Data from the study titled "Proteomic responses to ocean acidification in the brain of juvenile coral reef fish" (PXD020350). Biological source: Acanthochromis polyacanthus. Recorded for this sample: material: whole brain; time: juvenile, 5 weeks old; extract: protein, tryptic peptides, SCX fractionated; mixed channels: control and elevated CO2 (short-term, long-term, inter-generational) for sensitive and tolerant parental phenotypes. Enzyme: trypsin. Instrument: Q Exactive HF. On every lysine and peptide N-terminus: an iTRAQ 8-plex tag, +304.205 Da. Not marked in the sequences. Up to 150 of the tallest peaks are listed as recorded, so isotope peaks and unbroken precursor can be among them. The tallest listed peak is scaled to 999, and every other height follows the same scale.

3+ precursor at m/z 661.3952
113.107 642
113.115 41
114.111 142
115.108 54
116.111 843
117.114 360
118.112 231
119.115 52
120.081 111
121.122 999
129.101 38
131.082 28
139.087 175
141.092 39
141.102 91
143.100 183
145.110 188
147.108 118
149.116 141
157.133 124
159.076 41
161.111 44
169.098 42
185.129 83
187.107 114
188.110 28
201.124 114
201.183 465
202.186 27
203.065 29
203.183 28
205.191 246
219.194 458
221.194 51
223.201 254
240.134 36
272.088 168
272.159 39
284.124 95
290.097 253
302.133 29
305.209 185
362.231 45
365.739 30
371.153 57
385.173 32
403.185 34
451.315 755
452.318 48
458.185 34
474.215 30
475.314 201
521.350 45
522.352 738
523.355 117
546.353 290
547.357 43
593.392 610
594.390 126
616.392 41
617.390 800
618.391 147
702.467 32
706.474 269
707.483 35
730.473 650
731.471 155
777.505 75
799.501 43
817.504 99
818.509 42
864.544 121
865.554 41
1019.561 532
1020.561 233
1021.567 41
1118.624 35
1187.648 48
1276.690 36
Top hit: GLAAISSDVSALAAK
Chance of being right: 0.99
PTMs: only the fixed ones
Chemical formula: C73[13C]14H152N22[15N]2O27
Calculated monoisotopic mass: 1981.1669 Da
Precursor error: -1.6 ppm
Intensity explained: 77%
Bonds covered: 13 of 14
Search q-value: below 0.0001
Annotation:
mz,ion
113.11,reporter ion
113.12,reporter ion
114.11,reporter ion
115.11,reporter ion
116.11,reporter ion
117.11,reporter ion
118.11,reporter ion
119.12,reporter ion
121.12,reporter ion
131.08,internal SA-CO
159.08,internal SA
169.10,internal VS-H2O
187.11,internal VS
188.11,internal VS iso1
201.12,internal IS
203.07,internal SD
272.09,internal SSD-H2O
272.16,internal AIS
284.12,internal SDV-H2O
290.10,internal SSD
302.13,internal SDV
305.21,tag ion
362.23,b(1)+
451.32,y(1)+
452.32,y(1)+ iso1
475.31,b(2)+
522.35,y(2)+
523.36,y(2)+ iso1
546.35,b(3)+
547.36,b(3)+ iso1
593.39,y(3)+
594.39,y(3)+ iso1
617.39,b(4)+
618.39,b(4)+ iso1
706.47,y(4)+
707.48,y(4)+ iso1
730.47,b(5)+
731.47,b(5)+ iso1
777.51,y(5)+
799.50,b(6)-H2O+
817.50,b(6)+
818.51,b(6)+ iso1
864.54,y(6)+
865.55,y(6)+ iso1
1019.56,b(8)+
1020.56,b(8)+ iso1
1021.57,b(8)+ iso2
1118.62,b(9)+
1187.65,b(10)-H2O+
1276.69,b(11)+